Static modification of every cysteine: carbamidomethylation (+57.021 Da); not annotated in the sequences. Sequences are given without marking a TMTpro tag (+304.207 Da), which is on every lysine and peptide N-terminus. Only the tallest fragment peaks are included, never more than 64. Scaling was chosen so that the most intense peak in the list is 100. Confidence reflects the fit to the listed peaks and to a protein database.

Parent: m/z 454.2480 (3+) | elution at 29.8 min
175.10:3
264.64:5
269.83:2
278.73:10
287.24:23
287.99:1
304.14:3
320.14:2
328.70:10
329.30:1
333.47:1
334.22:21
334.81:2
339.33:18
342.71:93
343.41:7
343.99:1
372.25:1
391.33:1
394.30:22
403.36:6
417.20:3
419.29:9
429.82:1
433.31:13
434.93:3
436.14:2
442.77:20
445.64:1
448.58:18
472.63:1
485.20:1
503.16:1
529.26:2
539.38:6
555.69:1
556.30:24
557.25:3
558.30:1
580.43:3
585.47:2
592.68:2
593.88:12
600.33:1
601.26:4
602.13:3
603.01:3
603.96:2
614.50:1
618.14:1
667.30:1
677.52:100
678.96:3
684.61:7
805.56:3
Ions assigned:
mz,ion
175.10,y1
304.14,y2
417.20,y3
580.43,y4
677.52,y5
339.33,y5++
805.56,y6
403.36,y6++
419.29,b1
556.30,b2
278.73,b2++
684.61,b3
342.71,b3++
593.88,b7++
287.24,y2-NH3
394.30,y6-H2O++
539.38,b2-NH3
448.58,p-H2O+++
557.25,b2 M+1
Peptide candidates:
1. NHQPYLER | 0.99
Modified residues: only the fixed ones; Formula: C54[13C]7H94N16[15N]2O17; Monoisotopic mass: 1359.7220 Da; Neutral mass: 1359.722 Da; Peptide ends: one end was not made by the enzyme

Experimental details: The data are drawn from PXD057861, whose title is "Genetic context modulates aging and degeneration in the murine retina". Sample: Mus musculus. Digestion: trypsin. Instrument: Orbitrap Eclipse, CID. Fragments were measured at unit resolution, so match them within 0.5 m/z.